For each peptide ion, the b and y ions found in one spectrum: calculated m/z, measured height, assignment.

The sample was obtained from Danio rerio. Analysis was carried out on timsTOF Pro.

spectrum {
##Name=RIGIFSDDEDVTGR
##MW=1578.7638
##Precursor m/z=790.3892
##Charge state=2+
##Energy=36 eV
Peak m/z,Abund,ion
327.2139,599,b3
432.2565,524,y4
440.2980,325,b4
547.2834,912,y5
587.3664,237,b5
674.3984,524,b6
676.3260,999,y6
789.4254,599,b7
791.3530,662,y7
904.4523,162,b8
993.4120,500,y9
1033.4949,400,b9
1140.4803,312,y10
1148.5219,325,b10
1253.5645,125,y11
1310.5859,137,y12
1348.6379,112,b12
}

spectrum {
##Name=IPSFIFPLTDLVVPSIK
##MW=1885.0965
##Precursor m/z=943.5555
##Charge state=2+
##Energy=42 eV
Peak m/z,Abund,ion
260.1969,226,y2
298.1761,189,b3
347.2289,556,y3
444.2816,858,y4
445.2445,999,b4
543.3501,547,y5
558.3286,952,b5
642.4185,94,y6
705.3970,500,b6
755.5026,349,y7
802.4498,405,b7
870.5295,85,y8
971.5771,226,y9
1084.6613,179,y10
1131.6085,198,b10
1181.7140,462,y11
1328.7825,330,y12
1441.8665,85,y13
1442.8293,85,b13
}

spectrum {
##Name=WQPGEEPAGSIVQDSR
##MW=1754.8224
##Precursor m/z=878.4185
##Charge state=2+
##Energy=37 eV
Peak m/z,Abund,ion
262.1510,640,y2
315.1452,999,b2
377.1779,471,y3
505.2365,415,y4
598.2620,460,b5
604.3049,348,y5
717.3890,326,y6
727.3046,112,b6
804.4210,202,y7
861.4424,123,y8
952.4159,225,b9
1029.5323,539,y10
1158.5750,314,y11
1344.6390,258,y13
1441.6918,247,y14
}

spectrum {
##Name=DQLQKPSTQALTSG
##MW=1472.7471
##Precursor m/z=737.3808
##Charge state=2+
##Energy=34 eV
Peak m/z,Abund,ion
244.0928,808,b2
264.1190,680,y3
357.1768,680,b3
377.2031,893,y4
448.2402,999,y5
485.2354,978,b4
576.2988,638,y6
613.3304,425,b5
797.4152,638,b7
1097.5586,553,b10
}

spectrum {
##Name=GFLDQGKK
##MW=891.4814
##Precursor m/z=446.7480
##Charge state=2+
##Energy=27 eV
Peak m/z,Abund,ion
275.2078,136,y2
318.1812,78,b3
332.2292,580,y3
433.2082,136,b4
460.2878,191,y4
575.3148,765,y5
688.3988,999,y6
835.4672,29,y7
}

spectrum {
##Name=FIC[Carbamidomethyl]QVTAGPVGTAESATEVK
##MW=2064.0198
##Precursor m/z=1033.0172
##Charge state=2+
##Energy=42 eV
Peak m/z,Abund,ion
246.1812,129,y2
375.2238,294,y3
421.1904,576,b3
476.2715,447,y4
547.3086,141,y5
549.2490,823,b4
634.3406,118,y6
648.3174,482,b5
749.3651,435,b6
763.3832,364,y7
820.4022,752,b7
834.4203,435,y8
877.4236,341,b8
935.4680,400,y9
974.4764,141,b9
992.4895,764,y10
1073.5448,505,b10
1188.6107,999,y12
1245.6321,400,y13
1316.6692,106,y14
1417.7169,458,y15
1516.7853,247,y16
1644.8439,270,y17
}

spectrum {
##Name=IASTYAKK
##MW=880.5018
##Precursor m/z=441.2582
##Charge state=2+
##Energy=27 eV
Peak m/z,Abund,ion
272.1605,75,b3
275.2078,552,y2
346.2449,611,y3
373.2082,147,b4
509.3082,500,y4
536.2715,62,b5
610.3559,362,y5
697.3879,336,y6
735.4036,258,b7
768.4250,999,y7
}

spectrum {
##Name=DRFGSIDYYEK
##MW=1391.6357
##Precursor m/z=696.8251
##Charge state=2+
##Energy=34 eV
Peak m/z,Abund,ion
272.1353,823,b2
276.1554,896,y2
419.2037,147,b3
439.2187,588,y3
476.2252,617,b4
563.2573,309,b5
602.2820,323,y4
676.3413,235,b6
717.3090,353,y5
791.3682,999,b7
830.3931,367,y6
917.4251,132,y7
954.4316,323,b8
974.4465,705,y8
1117.4949,132,b9
1246.5375,309,b10
}

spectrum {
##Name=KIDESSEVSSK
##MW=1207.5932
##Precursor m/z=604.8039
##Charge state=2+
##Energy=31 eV
Peak m/z,Abund,ion
234.1448,435,y2
321.1768,670,y3
357.2133,435,b3
420.2453,118,y4
486.2558,388,b4
549.2878,576,y5
573.2878,576,b5
636.3199,494,y6
660.3199,106,b6
723.3519,341,y7
789.3625,388,b7
852.3945,999,y8
888.4309,858,b8
967.4214,329,y9
975.4630,505,b9
1080.5055,212,y10
}

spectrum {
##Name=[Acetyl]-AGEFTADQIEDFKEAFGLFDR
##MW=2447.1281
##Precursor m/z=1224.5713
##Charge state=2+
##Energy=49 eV
Peak m/z,Abund,ion
290.1459,632,y2
300.1190,367,b3
437.2143,594,y3
447.1874,531,b4
548.2351,329,b5
607.3198,999,y5
619.2722,303,b6
734.2991,392,b7
754.3882,784,y6
825.4254,683,y7
862.3577,341,b8
954.4680,632,y8
975.4418,430,b9
1082.5629,152,y9
1104.4844,126,b10
1586.7849,354,y13
}

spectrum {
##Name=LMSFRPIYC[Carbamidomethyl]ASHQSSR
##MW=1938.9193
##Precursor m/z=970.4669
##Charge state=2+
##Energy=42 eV
Peak m/z,Abund,ion
332.1638,999,b3
349.1830,485,y3
477.2416,671,y4
479.2323,171,b4
635.3334,628,b5
701.3325,128,y6
772.3696,128,y7
932.4003,642,y8
1305.6005,342,y11
}